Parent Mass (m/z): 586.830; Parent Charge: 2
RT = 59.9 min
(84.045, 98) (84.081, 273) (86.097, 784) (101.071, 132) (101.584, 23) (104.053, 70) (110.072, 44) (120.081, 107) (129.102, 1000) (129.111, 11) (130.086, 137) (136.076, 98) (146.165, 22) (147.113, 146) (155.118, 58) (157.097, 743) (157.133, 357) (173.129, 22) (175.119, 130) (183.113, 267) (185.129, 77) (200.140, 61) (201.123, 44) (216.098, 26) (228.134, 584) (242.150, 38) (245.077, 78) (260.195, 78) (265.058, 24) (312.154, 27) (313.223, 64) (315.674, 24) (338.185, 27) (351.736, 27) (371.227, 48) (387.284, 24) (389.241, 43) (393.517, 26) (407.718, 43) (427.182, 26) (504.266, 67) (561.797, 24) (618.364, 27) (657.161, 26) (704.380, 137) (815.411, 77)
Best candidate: GVAIQSLDELK, secure, 99%
Formula: C51H89N13O18 | Theoretical neutral mass: 1171.6449 Da | Explained intensity: 86% | Cleavages seen: 7 of 10 | Protein's organism: Priestia megaterium | Measured neutral mass: 1171.645 Da | Order taken from the database: G1-V2, I4-Q5, S6-L7
Peak labels:
(84.045, 98)(immonium E-H2O) (84.081, 273)(immonium K-NH3) (86.097, 784)(immonium L/I) (101.071, 132)(immonium Q) (101.584, 23)(none) (104.053, 70)(none) (110.072, 44)(none) (120.081, 107)(none) (129.102, 1000)(a2) (129.111, 11)(none) (130.086, 137)(y1-NH3) (136.076, 98)(none) (146.165, 22)(none) (147.113, 146)(y1) (155.118, 58)(none) (157.097, 743)(b2) (157.133, 357)(int. AI-CO) (173.129, 22)(int. SL-CO) (175.119, 130)(none) (183.113, 267)(int. SL-H2O) (185.129, 77)(int. AI) (200.140, 61)(a3) (201.123, 44)(int. SL) (216.098, 26)(int. QS) (228.134, 584)(b3) (242.150, 38)(int. IQ) (245.077, 78)(int. DE) (260.195, 78)(y2) (265.058, 24)(none) (312.154, 27)(none) (313.223, 64)(none) (315.674, 24)(none) (338.185, 27)(none) (351.736, 27)(none) (371.227, 48)(y3-H2O) (387.284, 24)(none) (389.241, 43)(y3) (393.517, 26)(none) (407.718, 43)(y7-H2O(2+)) (427.182, 26)(none) (504.266, 67)(y4) (561.797, 24)(none) (618.364, 27)(none) (657.161, 26)(none) (704.380, 137)(y6) (815.411, 77)(y7-NH3)

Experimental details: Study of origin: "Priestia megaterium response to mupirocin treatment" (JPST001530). Taxon: Priestia megaterium NBRC 15308 = ATCC 14581. Experimental condition: strain: NBRC 15308 (ATCC 14581). Protein digestion was performed with trypsin. Instrument of acquisition: Q Exactive.